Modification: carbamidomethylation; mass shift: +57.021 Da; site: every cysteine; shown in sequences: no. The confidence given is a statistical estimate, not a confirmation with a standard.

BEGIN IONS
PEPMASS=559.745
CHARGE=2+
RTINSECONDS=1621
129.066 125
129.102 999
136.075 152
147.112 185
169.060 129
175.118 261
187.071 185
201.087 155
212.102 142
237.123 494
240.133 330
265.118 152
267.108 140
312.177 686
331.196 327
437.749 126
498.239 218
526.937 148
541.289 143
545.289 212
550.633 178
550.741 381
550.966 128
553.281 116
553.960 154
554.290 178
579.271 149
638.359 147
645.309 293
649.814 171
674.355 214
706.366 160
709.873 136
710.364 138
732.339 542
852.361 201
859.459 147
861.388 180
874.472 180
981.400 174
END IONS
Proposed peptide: EGAESFADHR [near certain, 99%]
Modifications: none
Elemental formula: C46H67N15O18
Theoretical neutral mass: 1117.4789 Da
Bonds covered: 7 of 9
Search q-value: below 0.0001
Protein's organism: Cricetulus griseus
Residues the ladder does not order: E1-G2, A7-D8
Peak identities: b2-H2O 169.060, y1 175.118, b2 187.071, y2 312.177, y4 498.239, p-H2O^2 550.741, y5 645.309, y6 732.339, y7 861.388

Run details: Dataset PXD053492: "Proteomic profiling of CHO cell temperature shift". Organism(s): Cricetulus griseus. The sample: strain: CHO-K1 (monoclonal antibody producing); material: cells; medium: SFM-II; treatment: 37 °C (no shift). Digestion: trypsin. The peptide ions were fragmented by HCD; the mass spectrometer was Orbitrap Eclipse.